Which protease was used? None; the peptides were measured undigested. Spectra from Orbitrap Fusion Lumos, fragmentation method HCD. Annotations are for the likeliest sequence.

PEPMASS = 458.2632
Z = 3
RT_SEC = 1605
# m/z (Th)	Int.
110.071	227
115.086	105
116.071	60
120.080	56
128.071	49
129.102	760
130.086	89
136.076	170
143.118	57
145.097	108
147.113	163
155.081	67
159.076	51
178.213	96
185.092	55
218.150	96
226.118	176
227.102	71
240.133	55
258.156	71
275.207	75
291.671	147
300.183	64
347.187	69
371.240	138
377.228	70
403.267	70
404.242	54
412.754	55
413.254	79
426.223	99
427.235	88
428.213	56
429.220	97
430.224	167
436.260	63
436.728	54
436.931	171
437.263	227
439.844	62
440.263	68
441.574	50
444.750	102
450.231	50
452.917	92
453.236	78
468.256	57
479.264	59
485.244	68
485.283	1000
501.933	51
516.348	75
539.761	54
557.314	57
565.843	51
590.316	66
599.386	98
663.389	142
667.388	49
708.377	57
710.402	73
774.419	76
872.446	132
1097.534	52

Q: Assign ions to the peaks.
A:
y1 +K: 147.11
y2 +K: 275.21
y3 +Q: 403.27
y4 +L: 516.35
y5 +M[+15.9949]: 663.39
y7^2+ +PQ: 444.75
b2 +RT: 258.16
b3 +L: 371.24
b4 +N: 485.28
b5^2+ +P: 291.67
b7^2+ +QM[+15.9949]: 429.22
y1-18: 129.10
y1-17: 130.09
y5-64: 599.39
y6-17: 774.42
y7-64^2+: 412.75
b4-17: 468.26
b6-17^2+: 347.19
parent-64^3+: 436.93
parent-64^3+ iso1: 437.26

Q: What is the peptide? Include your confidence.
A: RTLNPQM[+15.9949]LQKK (very high, 99%)

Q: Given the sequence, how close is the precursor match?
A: The expected m/z is 458.2625, making the error +1.5 ppm.

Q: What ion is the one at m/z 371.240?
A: The peak at m/z 371.240 comes from b3, that is, the first 3 residues (RTL), charge 1+.

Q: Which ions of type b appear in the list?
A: b2, b3, b4, b5 and b7.

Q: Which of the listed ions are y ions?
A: y1, y2, y3, y4, y5 and y7.